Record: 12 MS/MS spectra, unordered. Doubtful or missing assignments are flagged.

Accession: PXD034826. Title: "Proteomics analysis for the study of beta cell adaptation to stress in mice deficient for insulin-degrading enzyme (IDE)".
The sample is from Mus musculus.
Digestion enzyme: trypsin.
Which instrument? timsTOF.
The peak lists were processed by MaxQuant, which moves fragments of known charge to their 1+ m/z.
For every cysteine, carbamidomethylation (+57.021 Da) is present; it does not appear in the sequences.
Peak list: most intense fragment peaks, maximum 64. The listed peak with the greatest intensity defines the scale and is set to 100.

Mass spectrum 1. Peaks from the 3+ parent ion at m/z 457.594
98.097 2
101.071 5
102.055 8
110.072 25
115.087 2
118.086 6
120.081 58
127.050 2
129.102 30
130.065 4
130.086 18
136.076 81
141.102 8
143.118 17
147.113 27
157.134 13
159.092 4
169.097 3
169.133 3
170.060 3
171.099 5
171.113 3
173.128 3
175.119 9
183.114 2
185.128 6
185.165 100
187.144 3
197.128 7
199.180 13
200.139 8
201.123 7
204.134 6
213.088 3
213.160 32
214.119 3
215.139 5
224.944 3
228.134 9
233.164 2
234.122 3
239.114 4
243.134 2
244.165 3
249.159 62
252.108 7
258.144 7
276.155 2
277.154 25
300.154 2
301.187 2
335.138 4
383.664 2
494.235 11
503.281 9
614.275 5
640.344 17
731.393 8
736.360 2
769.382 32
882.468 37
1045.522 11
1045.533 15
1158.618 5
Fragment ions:
- 102.055: immonium E
- 110.072: immonium H
- 129.102: y1-H2O
- 130.086: y1-NH3
- 136.076: immonium Y
- 147.113: y1
- 185.165: a2
- 200.139: int NL-CO
- 213.160: b2
- 215.139: int LE-CO
- 228.134: int NL
- 243.134: int LE
- 249.159: int LY-CO
- 252.108: int HN
- 258.144: y2-H2O
- 276.155: y2
- 277.154: int LY
- 494.235: int LEHN
- 503.281: y4
- 640.344: y5
- 769.382: y6
- 882.468: y7
- 1045.533: y8
- 1158.618: y9
Assignment: LVLYLEHNLEK, confident
PTMs: none
Elemental formula: C64H103N15O18

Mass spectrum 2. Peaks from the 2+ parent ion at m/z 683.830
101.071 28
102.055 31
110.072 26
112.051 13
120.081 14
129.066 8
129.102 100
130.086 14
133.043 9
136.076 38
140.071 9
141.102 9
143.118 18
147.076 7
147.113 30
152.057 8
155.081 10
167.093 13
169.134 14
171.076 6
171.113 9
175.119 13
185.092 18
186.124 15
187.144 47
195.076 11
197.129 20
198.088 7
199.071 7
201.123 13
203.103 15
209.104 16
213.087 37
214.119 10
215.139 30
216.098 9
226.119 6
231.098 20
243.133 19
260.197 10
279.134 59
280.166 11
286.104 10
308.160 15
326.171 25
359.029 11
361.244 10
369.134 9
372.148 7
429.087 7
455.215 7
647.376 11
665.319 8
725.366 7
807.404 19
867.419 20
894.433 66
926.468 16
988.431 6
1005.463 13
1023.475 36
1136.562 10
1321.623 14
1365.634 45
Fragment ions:
- 102.055: a1
- 129.102: y1-H2O
- 130.086: y1-NH3
- 133.043: immonium C(cam)
- 147.113: y1
- 203.103: a2
- 213.087: b2-H2O
- 231.098: b2
- 260.197: y2
- 326.171: b3-H2O
- 361.244: y3
- 455.215: b4-H2O
- 647.376: y6
- 807.404: y7
- 894.433: y8
- 1005.463: y9-H2O
- 1023.475: y9
- 1136.562: y10
Assignment: ETLESCTNATLK, confident
PTMs: only the fixed ones
Elemental formula: C55H95N15O23S

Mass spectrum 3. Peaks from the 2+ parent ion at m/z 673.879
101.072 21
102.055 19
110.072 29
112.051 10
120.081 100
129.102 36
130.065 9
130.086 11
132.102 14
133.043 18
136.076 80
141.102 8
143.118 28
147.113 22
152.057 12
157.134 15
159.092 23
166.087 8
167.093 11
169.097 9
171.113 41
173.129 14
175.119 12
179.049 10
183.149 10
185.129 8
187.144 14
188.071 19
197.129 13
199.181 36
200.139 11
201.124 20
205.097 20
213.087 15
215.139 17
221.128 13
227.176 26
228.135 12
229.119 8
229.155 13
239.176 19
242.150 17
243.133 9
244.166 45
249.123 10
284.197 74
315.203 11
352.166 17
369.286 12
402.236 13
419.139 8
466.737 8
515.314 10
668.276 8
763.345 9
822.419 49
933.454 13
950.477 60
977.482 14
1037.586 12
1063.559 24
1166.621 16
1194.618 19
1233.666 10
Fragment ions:
- 101.072: immonium Q
- 120.081: immonium F
- 129.102: y1-H2O
- 130.086: y1-NH3
- 133.043: immonium C(cam)
- 143.118: a2
- 147.113: y1
- 171.113: b2
- 244.166: y2
- 284.197: b3
- 315.203: y3
- 402.236: y4
- 466.737: y8-H2O(2+)
- 515.314: y5
- 822.419: y7
- 933.454: y8-NH3
- 950.477: y8
- 1063.559: y9
- 1233.666: y11
Assignment: IGLIQFCLSAPK, confident
PTMs: only the fixed ones
Elemental formula: C62H103N15O16S

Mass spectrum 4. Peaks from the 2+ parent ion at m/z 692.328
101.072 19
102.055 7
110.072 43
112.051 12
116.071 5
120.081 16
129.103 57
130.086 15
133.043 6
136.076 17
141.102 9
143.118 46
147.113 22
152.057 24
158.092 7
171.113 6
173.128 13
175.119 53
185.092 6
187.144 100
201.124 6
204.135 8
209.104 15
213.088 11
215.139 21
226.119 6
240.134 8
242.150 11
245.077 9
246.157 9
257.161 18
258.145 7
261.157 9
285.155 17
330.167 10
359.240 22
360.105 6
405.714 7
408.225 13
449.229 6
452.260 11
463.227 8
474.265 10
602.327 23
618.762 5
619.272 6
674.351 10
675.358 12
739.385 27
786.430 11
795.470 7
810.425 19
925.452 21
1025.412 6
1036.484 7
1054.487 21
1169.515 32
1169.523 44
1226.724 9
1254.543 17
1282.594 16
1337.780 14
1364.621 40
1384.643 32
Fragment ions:
- 101.072: immonium Q
- 102.055: immonium E
- 110.072: immonium H
- 158.092: y1-NH3
- 175.119: y1
- 187.144: a2
- 209.104: int AH
- 215.139: b2
- 245.077: int DE
- 246.157: y2
- 330.167: b3
- 359.240: y3
- 360.105: int DED
- 405.714: y7(2+)
- 463.227: y8(2+)
- 474.265: y4
- 602.327: y5
- 739.385: y6
- 810.425: y7
- 925.452: y8
- 1025.412: b9
- 1036.484: y9-H2O
- 1054.487: y9
- 1169.515: y10
- 1282.594: y11
Assignment: TLDEDAHQDIAR, confident
PTMs: none
Elemental formula: C56H90N18O23

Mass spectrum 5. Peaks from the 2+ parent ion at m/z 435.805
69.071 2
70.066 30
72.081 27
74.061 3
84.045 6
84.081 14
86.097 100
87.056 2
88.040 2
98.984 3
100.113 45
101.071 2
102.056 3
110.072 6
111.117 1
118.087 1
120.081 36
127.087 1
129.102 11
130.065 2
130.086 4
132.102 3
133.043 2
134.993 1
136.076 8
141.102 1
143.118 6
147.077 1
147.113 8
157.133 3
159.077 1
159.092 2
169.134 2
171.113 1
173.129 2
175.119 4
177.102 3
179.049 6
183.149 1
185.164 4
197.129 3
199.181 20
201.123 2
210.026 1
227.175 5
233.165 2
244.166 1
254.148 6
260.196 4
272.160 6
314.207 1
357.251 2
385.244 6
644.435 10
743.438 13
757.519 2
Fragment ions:
- 84.081: immonium K-NH3
- 86.097: immonium L/I
- 129.102: y1-H2O
- 130.086: y1-NH3
- 147.113: y1
- 199.181: a2
- 227.175: b2
- 254.148: int LAS-H2O
- 260.196: y2
- 272.160: int LAS
- 314.207: y6-NH3(2+)
- 357.251: a4
- 385.244: b4
- 644.435: y6
- 757.519: y7
Assignment: LLASLLIK, leaning; LLASILLK, doubtful; LLASILIK, doubtful
I/L variants: identical fragment masses.

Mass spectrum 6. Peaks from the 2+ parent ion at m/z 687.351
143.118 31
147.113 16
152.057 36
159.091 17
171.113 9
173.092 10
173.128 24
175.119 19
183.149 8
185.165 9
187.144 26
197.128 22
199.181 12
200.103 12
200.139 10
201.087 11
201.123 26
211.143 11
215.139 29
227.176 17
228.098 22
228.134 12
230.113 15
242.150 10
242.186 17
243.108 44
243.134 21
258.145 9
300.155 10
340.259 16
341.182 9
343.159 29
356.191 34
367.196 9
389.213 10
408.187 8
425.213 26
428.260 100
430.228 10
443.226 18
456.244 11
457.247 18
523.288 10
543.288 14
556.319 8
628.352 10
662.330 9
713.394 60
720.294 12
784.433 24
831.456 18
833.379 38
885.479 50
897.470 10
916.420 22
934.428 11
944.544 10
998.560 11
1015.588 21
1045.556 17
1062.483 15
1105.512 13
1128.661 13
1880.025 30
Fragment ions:
- 173.128: a2
- 175.119: y1
- 201.123: b2
- 258.145: b3
- 428.260: y4
- 543.288: y5
Assignment: LSGGRSCLDVPGR, fairly confident
PTMs: only the fixed ones
Elemental formula: C55H96N20O19S

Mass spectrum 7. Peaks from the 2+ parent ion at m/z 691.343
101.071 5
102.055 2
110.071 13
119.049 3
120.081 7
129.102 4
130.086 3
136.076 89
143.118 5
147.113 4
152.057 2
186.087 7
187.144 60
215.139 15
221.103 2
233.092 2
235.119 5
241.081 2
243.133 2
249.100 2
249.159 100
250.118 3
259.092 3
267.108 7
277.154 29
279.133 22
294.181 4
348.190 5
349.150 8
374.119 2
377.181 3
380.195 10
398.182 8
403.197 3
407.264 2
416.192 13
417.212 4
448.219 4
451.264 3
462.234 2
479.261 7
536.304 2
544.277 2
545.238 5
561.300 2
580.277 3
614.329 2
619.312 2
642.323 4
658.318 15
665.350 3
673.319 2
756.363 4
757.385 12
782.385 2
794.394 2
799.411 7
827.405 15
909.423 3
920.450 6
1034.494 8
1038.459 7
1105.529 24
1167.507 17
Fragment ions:
- 102.055: immonium E
- 110.071: immonium H
- 136.076: immonium Y
- 186.087: int AN
- 215.139: int LE-CO
- 235.119: int HP
- 243.133: int LE
- 249.100: int EH-H2O
- 249.159: a2
- 267.108: int EH
- 277.154: b2
- 279.133: y2
- 348.190: b3
- 349.150: int ANY
- 377.181: int NYV
- 380.195: int LEH
- 398.182: y3-H2O
- 416.192: y3
- 448.219: int ANYV
- 462.234: b4
- 479.261: int VLEH
- 545.238: y4
- 658.318: y5
- 757.385: y6
- 920.450: y7
- 1034.494: y8
- 1105.529: y9
Assignment: YIANYVLEHPY, confident
PTMs: none
Elemental formula: C67H92N14O18

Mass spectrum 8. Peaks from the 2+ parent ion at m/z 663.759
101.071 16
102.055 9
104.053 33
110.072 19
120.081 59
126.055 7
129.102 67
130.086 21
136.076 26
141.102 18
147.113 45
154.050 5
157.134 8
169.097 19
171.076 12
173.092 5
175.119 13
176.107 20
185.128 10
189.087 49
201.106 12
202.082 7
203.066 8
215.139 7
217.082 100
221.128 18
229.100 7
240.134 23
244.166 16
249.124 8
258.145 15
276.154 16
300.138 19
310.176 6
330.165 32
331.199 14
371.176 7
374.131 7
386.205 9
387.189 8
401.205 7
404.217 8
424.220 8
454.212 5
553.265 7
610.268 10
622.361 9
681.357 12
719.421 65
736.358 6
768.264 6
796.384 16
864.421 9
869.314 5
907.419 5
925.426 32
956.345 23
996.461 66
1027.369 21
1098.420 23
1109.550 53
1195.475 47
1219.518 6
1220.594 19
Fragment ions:
- 102.055: immonium E
- 104.053: immonium M
- 129.102: y1-H2O
- 130.086: y1-NH3
- 147.113: y1
- 201.106: a2
- 229.100: b2
- 240.134: int PAA
- 258.145: y2-H2O
- 276.154: y2
- 300.138: b3
- 371.176: b4
- 768.264: y6
- 869.314: y7
- 956.345: y8
- 1027.369: y9
- 1098.420: y10
- 1195.475: y11
Assignment: MPAASTCCGDEK, confident
PTMs: only the fixed ones
Elemental formula: C50H83N15O21S3

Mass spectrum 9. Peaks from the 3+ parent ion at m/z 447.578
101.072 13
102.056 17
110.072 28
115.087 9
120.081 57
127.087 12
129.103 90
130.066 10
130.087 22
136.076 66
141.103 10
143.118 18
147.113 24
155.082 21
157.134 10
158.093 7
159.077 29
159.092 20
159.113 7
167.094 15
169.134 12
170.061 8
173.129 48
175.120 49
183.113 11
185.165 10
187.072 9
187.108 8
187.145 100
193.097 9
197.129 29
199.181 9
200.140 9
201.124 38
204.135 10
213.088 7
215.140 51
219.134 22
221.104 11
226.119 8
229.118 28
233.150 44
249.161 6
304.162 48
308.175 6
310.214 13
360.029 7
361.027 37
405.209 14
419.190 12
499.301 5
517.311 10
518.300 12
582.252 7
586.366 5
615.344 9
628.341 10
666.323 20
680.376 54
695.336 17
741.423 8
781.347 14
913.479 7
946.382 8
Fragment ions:
- 102.056: immonium E
- 158.093: y1-NH3
- 159.077: a2
- 175.120: y1
- 187.072: b2
- 304.162: y2
- 308.175: y5(2+)
- 405.209: y3
- 518.300: y4
- 615.344: y5
- 913.479: y8
Assignment: DALKPNSPLTER, fairly confident
PTMs: none
Elemental formula: C57H97N17O20

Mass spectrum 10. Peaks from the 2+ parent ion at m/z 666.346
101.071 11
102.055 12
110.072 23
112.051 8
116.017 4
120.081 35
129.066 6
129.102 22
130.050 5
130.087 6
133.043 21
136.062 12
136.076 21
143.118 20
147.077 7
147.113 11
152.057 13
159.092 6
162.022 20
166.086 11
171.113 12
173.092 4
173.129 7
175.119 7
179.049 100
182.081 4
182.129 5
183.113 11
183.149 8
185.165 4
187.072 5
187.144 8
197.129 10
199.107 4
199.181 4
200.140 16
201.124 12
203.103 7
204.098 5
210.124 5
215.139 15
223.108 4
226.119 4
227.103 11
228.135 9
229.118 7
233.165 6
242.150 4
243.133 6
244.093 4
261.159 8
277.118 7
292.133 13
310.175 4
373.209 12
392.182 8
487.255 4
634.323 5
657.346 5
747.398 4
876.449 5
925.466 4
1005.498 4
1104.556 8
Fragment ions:
- 101.071: a1
- 102.055: immonium E
- 120.081: immonium F
- 129.102: y1-H2O
- 130.087: y1-NH3
- 147.113: y1
- 200.140: a2
- 210.124: b2-H2O
- 228.135: b2
- 310.175: b3-NH3
- 373.209: y3
- 487.255: y4
- 634.323: y5
- 657.346: p-H2O(2+)
- 747.398: y6
- 876.449: y7
- 1005.498: y8
- 1104.556: y9
Assignment: QVVEEIFNPEK, confident
PTMs: none
Elemental formula: C60H94N14O20

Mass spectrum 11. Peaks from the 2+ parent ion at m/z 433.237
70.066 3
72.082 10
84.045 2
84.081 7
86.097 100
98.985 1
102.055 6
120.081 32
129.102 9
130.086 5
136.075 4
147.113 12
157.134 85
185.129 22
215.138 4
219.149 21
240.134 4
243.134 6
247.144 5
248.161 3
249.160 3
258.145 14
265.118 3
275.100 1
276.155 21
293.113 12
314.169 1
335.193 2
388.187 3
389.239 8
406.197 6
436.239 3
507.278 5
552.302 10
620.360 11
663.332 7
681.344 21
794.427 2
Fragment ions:
- 84.045: immonium E-H2O
- 84.081: immonium K-NH3
- 86.097: immonium L/I
- 102.055: immonium E
- 129.102: y1-H2O
- 130.086: y1-NH3
- 136.075: immonium Y
- 147.113: y1
- 157.134: a2
- 185.129: b2
- 215.138: int LE-CO
- 243.134: int LE
- 258.145: y2-H2O
- 265.118: int EY-CO
- 275.100: int EY-H2O
- 276.155: y2
- 293.113: int EY
- 314.169: b3
- 388.187: int LEY-H2O
- 389.239: y3
- 406.197: int LEY
- 552.302: y4
- 663.332: y5-H2O
- 681.344: y5
- 794.427: y6
Assignment: ALEYIEK, confident
PTMs: none
Elemental formula: C40H64N8O13

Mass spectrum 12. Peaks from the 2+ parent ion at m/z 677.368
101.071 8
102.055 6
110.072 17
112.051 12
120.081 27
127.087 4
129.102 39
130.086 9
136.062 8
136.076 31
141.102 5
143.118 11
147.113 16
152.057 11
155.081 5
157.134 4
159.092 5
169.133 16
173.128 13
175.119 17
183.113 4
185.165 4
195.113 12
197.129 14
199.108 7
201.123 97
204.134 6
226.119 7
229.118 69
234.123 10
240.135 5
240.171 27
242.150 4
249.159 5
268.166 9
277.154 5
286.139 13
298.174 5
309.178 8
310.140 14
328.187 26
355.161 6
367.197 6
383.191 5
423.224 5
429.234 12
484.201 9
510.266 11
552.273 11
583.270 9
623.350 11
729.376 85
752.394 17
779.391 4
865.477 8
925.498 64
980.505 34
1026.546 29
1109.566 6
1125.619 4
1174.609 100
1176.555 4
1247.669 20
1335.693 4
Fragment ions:
- 101.071: immonium Q
- 102.055: immonium E
- 129.102: y1-H2O
- 130.086: y1-NH3
- 147.113: y1
- 201.123: a2
- 229.118: b2
- 298.174: int VTP
- 328.187: b3
- 355.161: int PQE
- 429.234: b4
- 484.201: int PQEE
- 583.270: int PQEEV
- 729.376: y6
- 925.498: y8
- 1026.546: y9
- 1125.619: y10
Assignment: DIVTPVPQEEVK, fairly confident
PTMs: none
Elemental formula: C60H100N14O21